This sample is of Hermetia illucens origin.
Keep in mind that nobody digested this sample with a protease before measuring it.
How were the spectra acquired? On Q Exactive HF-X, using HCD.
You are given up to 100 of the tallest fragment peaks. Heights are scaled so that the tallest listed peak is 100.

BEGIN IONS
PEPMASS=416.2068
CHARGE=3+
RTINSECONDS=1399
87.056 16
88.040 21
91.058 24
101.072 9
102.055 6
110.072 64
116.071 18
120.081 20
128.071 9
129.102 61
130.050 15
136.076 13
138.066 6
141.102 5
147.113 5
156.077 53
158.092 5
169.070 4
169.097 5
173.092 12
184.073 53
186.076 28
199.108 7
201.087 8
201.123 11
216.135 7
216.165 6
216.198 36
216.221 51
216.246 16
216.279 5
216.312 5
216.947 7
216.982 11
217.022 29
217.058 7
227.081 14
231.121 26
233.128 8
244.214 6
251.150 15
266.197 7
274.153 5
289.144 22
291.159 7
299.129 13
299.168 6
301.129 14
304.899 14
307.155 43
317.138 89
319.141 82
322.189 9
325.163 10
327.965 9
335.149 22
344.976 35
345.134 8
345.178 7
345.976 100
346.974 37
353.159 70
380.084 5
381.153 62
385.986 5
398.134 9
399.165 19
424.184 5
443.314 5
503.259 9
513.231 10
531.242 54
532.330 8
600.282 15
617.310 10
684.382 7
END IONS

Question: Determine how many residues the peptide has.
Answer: Number of residues: 11.

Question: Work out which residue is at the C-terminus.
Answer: That is tyrosine (Y).

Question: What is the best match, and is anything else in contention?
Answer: KSEADVNAIHY
Match confidence: very high
Alternative assignments: n/a

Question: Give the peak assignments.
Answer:
87.056 → imm N
88.040 → imm D
102.055 → imm E
110.072 → imm H
136.076 → imm Y
173.092 → b3++
199.108 → b2-NH3
216.135 → b2
301.129 → y2-H2O
319.141 → y2
345.178 → b3
503.259 → y4
513.231 → b5-H2O
531.242 → b5
600.282 → y5-NH3
617.310 → y5